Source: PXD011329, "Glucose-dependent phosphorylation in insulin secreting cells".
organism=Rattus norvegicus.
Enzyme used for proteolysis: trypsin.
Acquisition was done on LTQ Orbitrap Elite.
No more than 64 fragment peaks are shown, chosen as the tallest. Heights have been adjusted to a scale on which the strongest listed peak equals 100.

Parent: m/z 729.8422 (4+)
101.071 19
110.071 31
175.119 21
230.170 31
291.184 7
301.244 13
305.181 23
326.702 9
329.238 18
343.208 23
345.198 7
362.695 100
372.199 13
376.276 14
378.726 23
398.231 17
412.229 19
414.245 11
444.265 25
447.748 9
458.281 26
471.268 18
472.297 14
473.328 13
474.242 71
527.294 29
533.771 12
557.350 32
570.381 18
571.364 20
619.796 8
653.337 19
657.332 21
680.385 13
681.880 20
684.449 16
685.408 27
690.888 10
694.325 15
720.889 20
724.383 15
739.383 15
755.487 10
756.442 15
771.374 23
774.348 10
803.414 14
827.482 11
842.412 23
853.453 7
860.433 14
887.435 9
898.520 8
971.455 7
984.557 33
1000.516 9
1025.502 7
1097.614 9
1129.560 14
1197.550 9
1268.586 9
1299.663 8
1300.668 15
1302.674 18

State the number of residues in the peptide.
The peptide is 24 residues long.

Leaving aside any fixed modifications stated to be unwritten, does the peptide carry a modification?
Yes - a TMT 6/10/11-plex tag on the N-terminus and phosphorylation on S23.

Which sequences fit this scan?
[TMT6plex]-DVLQAAAAQHQDQNQEANGEVQS[Phospho]R (confident, 99%)

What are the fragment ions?
175.119 = y1 | 345.198 = b1 | 444.265 = b2 | 557.350 = b3 | 685.408 = b4 | 756.442 = b5 | 827.482 = b6 | 898.520 = b7 | 1097.614 = b9 | 739.383 = b12++ | 803.414 = b13++ | 860.433 = b14++ | 372.199 = y3-H3PO4 | 471.268 = y4-H3PO4 | 657.332 = y6-H3PO4 | 771.374 = y7-H3PO4 | 842.412 = y8-H3PO4 | 971.455 = y9-H3PO4 | 101.071 = immonium Q | 110.071 = immonium H | 230.170 = cleaved tag